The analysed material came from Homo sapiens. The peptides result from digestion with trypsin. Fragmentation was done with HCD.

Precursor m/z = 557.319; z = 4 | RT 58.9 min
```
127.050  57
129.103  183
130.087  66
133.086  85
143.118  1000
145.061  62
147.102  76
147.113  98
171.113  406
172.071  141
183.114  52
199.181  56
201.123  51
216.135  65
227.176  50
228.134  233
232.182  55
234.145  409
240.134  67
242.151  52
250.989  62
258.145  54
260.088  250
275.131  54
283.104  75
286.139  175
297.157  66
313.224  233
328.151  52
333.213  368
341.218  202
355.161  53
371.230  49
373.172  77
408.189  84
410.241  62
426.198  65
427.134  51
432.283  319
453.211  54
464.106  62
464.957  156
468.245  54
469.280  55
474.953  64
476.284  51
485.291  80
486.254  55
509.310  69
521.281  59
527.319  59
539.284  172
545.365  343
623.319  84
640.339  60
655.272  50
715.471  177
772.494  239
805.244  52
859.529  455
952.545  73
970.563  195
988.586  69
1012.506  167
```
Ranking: {"AVGIQGNLSGDLLQSGGLLVVSK with an M+1 precursor": "90%"}
Modified residues: none
Molecular formula: C97H169N27O32
Calculated mass: 2224.2427 Da
Cleavages seen: 14 of 22
Taxon: Homo sapiens
Neutral mass: 2225.247 Da (M+1 peak)
What each peak is: {"internal-SG-18": 127.05, "y1-18": 129.10, "y1-17": 130.09, "a2": 143.12, "internal-SG": 145.06, "y1": 147.11, "b2": 171.11, "internal-GN": 172.07, "internal-LS-18": 183.11, "internal-LL-28": 199.18, "internal-LS": 201.12, "y2-18": 216.14, "internal-LL": 227.18, "b3": 228.13, "y2": 234.15, "internal-LSG-18": 240.13, "internal-IQ": 242.15, "internal-LSG": 258.15, "internal-SGD": 260.09, "internal-GDL": 286.14, "a4": 313.22, "y3": 333.21, "b4": 341.22, "internal-LSGD": 373.17, "y4": 432.28, "b5": 469.28, "y10-18^2+": 485.29, "y5": 545.37, "b7-17": 623.32, "b7": 640.34, "y7": 715.47, "y8": 772.49, "y9": 859.53, "y10-17": 970.56, "b11": 1012.51}